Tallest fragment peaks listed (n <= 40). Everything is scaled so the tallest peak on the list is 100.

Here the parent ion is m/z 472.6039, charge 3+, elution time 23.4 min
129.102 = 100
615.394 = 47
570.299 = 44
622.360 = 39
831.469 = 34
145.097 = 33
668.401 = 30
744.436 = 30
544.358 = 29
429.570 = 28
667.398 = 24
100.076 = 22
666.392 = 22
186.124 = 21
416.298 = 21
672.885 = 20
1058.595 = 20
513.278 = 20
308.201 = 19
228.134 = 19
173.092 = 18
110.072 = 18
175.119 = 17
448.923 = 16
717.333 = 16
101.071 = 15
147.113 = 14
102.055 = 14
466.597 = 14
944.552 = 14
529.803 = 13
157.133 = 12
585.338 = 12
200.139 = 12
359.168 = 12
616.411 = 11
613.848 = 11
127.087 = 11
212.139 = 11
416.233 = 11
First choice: ATGKNLSEAQLRK, probability 0.99
Modified residues: none
Chemical formula: C59H106N20O20
Calculated monoisotopic mass: 1414.7892 Da
Error: +0.5 ppm
Explained intensity: 66%
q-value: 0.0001
Protein: Calmodulin-like protein 5 (CALML5, Q9NZT1)
Protein positions: 39-51
Measured neutral mass: 1414.790 Da
Annotation:
imm. Q	101.071
imm. E	102.055
y1-H2O	129.102
a2	145.097
y1	147.113
b2	173.092
int(GK)	186.124
y3-NH3²⁺	200.139
int(NL)	228.134
y5²⁺	308.201
y3	416.298
y12³⁺	448.923
precursor-H2O³⁺	466.597
y9²⁺	529.803
y4	544.358
b6	585.338
y11-NH3²⁺	613.848
y5	615.394
y11²⁺	622.360
y12²⁺	672.885
y6	744.436
y7	831.469
y8	944.552
y9	1058.595

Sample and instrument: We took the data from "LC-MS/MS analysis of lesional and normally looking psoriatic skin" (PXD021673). Sample source (organism): Homo sapiens. Label-free proteomics of skin biopsies comparing lesional and normally looking (uninvolved) skin of plaque psoriasis patients with skin of healthy volunteers. Each patient gave a paired lesional and uninvolved biopsy; volunteers gave one biopsy each (5 per group). Differentially expressed proteins were examined for metabolic changes and estrogen-responsive proteins. Sample conditions: material: healthy skin; clinical group: healthy volunteer. Peptides were produced with trypsin as the protease. MS/MS on Q Exactive, fragmentation by HCD.